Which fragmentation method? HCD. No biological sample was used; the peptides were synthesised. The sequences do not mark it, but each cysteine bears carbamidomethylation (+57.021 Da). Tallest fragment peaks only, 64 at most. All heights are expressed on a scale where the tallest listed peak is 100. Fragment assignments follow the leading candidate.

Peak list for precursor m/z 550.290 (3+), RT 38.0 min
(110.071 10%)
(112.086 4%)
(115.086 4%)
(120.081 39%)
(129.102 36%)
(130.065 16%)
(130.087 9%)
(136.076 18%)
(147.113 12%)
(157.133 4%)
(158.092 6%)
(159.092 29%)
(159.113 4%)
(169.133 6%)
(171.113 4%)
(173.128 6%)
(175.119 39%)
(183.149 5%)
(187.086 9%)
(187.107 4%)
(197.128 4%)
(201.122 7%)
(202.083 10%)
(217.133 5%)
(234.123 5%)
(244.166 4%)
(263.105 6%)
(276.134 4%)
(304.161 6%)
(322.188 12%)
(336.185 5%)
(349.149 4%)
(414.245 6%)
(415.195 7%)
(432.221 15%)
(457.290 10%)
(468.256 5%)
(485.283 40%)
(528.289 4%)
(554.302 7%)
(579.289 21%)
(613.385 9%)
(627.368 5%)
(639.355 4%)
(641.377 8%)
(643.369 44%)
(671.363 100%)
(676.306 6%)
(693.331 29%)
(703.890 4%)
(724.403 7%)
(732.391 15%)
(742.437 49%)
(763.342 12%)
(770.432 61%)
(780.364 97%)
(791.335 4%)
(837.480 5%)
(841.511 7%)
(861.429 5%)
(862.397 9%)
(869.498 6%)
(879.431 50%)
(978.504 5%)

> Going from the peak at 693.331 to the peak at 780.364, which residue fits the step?
Measured gap 87.033 versus residue mass 87.032: a match to serine (S).

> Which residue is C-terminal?
Arginine (R)

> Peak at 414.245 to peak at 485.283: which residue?
A gap of 71.038 fits alanine (A), residue mass 71.037.

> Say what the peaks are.
y1	175.119
y2	304.161
y3	432.221
y4	579.289
y5	693.331
y6	780.364
y7	879.431
y8	978.504
b4	414.245
b5	485.283
b6	671.363
b6(2+)	336.185
b7	770.432
b8	869.498
y1-NH3	158.092
y3-NH3	415.195
y5-NH3	676.306
y6-NH3	763.342
y7-H2O	861.429
b5-NH3	468.256
a5	457.290
a6	643.369
a7	742.437
a8	841.511
int(VS-CO)	159.113
int(VA)	171.113
int(VS)	187.107
int(SN)	202.083
int(FQ)	276.134
int(SNF)	349.149
imm R-NH3	112.086
imm F	120.081
imm W	159.092

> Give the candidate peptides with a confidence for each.
SRVAAWVVSNFQER
ID confidence: 99%

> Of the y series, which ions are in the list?
y1, y2, y3, y4, y5, y6, y7 and y8.

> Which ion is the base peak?
The peak at m/z 671.363 is b6: the first 6 residues (SRVAAW), charge 1+.

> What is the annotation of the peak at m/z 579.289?
The peak at m/z 579.289 is assigned to y4, which represents the last 4 residues (FQER), charge 1+.